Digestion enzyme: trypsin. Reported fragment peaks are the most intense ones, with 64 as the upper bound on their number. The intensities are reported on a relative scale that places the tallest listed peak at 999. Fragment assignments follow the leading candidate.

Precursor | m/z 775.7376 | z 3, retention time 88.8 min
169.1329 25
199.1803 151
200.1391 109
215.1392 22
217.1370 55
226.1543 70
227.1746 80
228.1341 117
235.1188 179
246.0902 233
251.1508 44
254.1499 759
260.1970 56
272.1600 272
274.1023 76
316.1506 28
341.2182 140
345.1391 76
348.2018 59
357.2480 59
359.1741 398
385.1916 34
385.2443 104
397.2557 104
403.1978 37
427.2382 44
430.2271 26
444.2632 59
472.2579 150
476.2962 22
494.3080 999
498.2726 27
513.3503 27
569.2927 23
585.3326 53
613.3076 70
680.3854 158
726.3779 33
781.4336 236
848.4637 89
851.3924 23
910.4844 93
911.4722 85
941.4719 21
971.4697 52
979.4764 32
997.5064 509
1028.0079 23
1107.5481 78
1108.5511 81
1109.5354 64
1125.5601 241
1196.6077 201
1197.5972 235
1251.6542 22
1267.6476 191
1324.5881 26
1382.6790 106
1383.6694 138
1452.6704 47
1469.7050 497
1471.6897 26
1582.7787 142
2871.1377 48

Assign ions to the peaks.
260.20 [y2] | 397.26 [y3] | 494.31 [y4] | 680.39 [y5] | 781.43 [y6] | 910.48 [y7] | 997.51 [y8] | 1125.56 [y9] | 1196.61 [y10] | 1267.65 [y11] | 1382.68 [y12] | 1469.71 [y13] | 1582.78 [y14] | 272.16 [b3] | 385.24 [b4] | 476.30 [y4-H2O] | 1107.55 [y9-H2O] | 1108.55 [y9-NH3] | 1452.67 [y13-NH3] | 254.15 [b3-H2O] | 498.27 [b5-H2O] | 613.31 [b6-NH3] | 726.38 [b7-NH3] | 357.25 [a4] | 199.18 [int II-CO] | 200.14 [int NL-CO] | 215.14 [int TI] | 227.17 [int II] | 228.13 [int NL] | 235.12 [int PH] | 246.09 [int MN] | 251.15 [int HI] | 274.10 [int SDA] | 316.15 [int LSD] | 341.22 [int NLL] | 345.14 [int QSE] | 348.20 [int PHI] | 359.17 [int IMN] | 472.26 [int IIMN]

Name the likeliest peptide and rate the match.
GTIIMNLLSDAAQSETWPHIK [0.99]

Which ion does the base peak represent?
The ion y4 gives the peak at m/z 494.3080; it corresponds to the last 4 residues (PHIK), charge 1+.

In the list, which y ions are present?
y2, y3, y4, y5, y6, y7, y8, y9, y10, y11, y12, y13 and y14.

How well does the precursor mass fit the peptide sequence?
The theoretical value, m/z 775.7351, yields a relative error of +3.2 ppm.